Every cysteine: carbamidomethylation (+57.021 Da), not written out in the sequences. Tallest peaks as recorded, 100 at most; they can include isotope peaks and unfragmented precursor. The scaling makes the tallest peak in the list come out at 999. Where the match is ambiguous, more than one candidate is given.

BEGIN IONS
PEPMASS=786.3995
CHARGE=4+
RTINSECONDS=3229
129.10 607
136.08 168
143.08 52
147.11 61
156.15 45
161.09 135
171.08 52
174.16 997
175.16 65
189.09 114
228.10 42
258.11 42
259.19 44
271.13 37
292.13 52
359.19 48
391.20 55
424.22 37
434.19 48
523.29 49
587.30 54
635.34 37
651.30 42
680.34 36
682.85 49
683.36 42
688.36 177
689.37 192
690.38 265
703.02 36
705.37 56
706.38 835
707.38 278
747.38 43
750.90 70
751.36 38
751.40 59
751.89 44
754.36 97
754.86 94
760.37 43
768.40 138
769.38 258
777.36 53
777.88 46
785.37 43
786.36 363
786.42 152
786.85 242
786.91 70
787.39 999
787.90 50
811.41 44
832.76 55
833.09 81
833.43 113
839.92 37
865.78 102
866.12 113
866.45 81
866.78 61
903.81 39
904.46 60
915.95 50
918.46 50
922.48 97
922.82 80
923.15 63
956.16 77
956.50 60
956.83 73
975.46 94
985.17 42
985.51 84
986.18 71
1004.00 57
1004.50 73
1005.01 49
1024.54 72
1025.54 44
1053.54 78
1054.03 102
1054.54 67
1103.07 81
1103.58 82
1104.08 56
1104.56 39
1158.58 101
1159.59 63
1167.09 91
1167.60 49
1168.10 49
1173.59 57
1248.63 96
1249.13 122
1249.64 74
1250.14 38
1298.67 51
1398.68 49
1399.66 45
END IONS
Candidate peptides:
  TSSTGLVYQVVEAGKGEAPKDSDTVVVNYK selected as M+1 - 55%
  TSSTGLVYQ(+0.98)VVEAGKGEAPKDSDTVVVNYK - 20%
The 1 Da shift has two readings: isotope or deamidation.
Precursor neutral mass: 3141.569 Da (M+1 peak)
Ions assigned, assuming the first: 147.11 is y1 +K; 424.22 is y3 +NY; 523.29 is y4 +V; 1024.54 is y9; 682.85 is y12^2 +PKD; 811.41 is y15^2 +GEA; 1004.00 is y19^2; 1053.54 is y20^2 +V; 1167.09 is y22^2 +QV; 1248.63 is y23^2 +Y; 832.76 is y23^3; 865.78 is y24^3 +V; 922.48 is y26^3 +GL; 956.16 is y27^3 +T; 985.17 is y28^3 +S; 189.09 is b2 +TS; 434.19 is b5 +STG; 129.10 is y1-18; 1158.58 is y22-17^2; 171.08 is b2-18; 258.11 is b3-18; 751.89 is b15-18^2; 161.09 is a2; 359.19 is STGL internal; 391.20 is VYQ internal; 136.08 is Imm-Y; 683.36 is y12^2+i; 833.09 is y23^3+i; 833.43 is y23^3+2i; 866.12 is y24^3+i; 866.45 is y24^3+2i; 866.78 is y24^3+3i; 922.82 is y26^3+i; 923.15 is y26^3+2i; 956.50 is y27^3+i; 956.83 is y27^3+2i; 985.51 is y28^3+i; 1004.50 is y19^2+i; 1005.01 is y19^2+2i; 1025.54 is y9+i; 1054.03 is y20^2+i; 1054.54 is y20^2+2i; 1167.60 is y22^2+i; 1168.10 is y22^2+2i; 1249.13 is y23^2+i; 1249.64 is y23^2+2i; 1250.14 is y23^2+3i

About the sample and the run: Digestion of the proteins employed trypsin. Instrument of acquisition: Q Exactive HF.